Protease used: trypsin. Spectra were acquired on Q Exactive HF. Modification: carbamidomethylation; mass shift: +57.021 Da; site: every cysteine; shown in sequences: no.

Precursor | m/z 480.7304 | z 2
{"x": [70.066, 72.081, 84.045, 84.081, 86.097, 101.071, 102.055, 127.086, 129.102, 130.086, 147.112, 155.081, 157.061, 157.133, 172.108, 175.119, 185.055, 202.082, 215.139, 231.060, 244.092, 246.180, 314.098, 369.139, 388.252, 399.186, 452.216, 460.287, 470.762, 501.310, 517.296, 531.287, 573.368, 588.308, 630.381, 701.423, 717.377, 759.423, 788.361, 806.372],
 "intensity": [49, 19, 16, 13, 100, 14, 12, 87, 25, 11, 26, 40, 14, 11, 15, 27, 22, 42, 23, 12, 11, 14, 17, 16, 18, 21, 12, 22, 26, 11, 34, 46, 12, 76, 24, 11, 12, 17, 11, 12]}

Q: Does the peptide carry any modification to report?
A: Yes - dioxidation on W3.

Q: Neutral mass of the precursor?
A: The value is 959.446 Da, the product of (m/z − 1.00728) and 2.

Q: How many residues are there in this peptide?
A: It contains 9 residues.

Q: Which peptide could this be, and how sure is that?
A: GPW(+31.99)GPTASR [0.90]

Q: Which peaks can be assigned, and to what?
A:
* 70.066 = immonium P
* 127.086 = a2
* 155.081 = b2
* 175.119 = y1
* 452.216 = y8(2+)
* 531.287 = y5
* 588.308 = y6
* 788.361 = y7-H2O
* 806.372 = y7